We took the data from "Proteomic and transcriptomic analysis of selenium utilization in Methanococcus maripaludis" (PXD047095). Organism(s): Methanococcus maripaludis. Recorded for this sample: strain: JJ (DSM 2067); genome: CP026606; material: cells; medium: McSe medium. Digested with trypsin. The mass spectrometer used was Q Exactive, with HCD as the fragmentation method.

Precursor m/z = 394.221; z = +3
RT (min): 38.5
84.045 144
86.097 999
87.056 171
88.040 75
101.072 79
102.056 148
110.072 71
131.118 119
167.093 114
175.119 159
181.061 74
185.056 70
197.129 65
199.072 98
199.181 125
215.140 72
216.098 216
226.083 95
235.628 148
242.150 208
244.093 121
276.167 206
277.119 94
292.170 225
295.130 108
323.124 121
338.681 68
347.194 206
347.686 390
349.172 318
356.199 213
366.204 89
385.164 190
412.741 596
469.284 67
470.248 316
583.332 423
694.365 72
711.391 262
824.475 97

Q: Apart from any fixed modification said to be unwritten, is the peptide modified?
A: Yes (carbamidomethylation on H7).

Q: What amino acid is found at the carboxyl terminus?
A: Arginine (R).

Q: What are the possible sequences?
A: NEILQIH(+57.02)TR
Reliability: good

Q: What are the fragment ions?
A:
84.045  E-H2O immonium
86.097  L/I immonium
87.056  a1
101.072  Q immonium
102.056  E immonium
110.072  H immonium
175.119  y1
216.098  a2
226.083  b2-H2O
235.628  y3^2+
242.150  int(LQ)
244.093  b2
276.167  y2
292.170  y4^2+
347.194  y5-H2O^2+
347.686  y5-NH3^2+
356.199  y5^2+
412.741  y6^2+
469.284  y7^2+
470.248  y3
583.332  y4
824.475  y6